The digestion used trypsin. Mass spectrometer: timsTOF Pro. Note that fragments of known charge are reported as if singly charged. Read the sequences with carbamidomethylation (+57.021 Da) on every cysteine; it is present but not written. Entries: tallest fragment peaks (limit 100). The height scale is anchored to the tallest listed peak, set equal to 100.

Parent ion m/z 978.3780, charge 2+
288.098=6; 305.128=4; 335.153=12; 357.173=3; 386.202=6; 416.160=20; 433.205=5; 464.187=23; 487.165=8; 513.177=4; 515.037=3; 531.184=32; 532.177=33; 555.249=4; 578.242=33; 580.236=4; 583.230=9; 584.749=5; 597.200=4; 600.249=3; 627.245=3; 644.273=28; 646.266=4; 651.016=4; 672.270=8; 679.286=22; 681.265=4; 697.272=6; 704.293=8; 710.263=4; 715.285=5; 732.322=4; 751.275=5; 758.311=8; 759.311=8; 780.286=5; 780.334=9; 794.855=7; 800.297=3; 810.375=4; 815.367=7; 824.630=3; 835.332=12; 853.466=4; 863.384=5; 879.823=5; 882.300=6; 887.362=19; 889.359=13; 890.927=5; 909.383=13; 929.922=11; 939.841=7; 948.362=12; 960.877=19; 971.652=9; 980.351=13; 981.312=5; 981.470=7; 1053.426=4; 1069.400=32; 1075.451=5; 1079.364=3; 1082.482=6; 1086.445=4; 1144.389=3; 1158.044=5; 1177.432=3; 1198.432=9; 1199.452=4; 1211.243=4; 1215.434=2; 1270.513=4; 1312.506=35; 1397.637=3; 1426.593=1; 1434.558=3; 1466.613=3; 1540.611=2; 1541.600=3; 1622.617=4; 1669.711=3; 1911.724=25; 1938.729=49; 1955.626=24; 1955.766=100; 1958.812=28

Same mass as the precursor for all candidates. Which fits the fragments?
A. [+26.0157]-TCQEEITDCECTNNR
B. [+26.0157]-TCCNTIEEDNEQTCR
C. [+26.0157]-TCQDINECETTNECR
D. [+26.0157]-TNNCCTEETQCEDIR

The answer is C. How many b and y ions does each candidate match? 3 for A, 2 for B, 16 for C and 0 for D.

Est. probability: 0.90
Identified fragments: 335.15 -> y2; 464.19 -> y3; 578.24 -> y4; 679.29 -> y5; 780.33 -> y6; 909.38 -> y7; 1069.40 -> y8; 1198.43 -> y9; 1312.51 -> y10; 1540.61 -> y12; 288.10 -> b2; 416.16 -> b3; 531.18 -> b4; 644.27 -> b5; 758.31 -> b6; 887.36 -> b7; 704.29 -> y11-H2O^2; 513.18 -> b4-H2O; 627.25 -> b5-NH3; 1955.77 -> p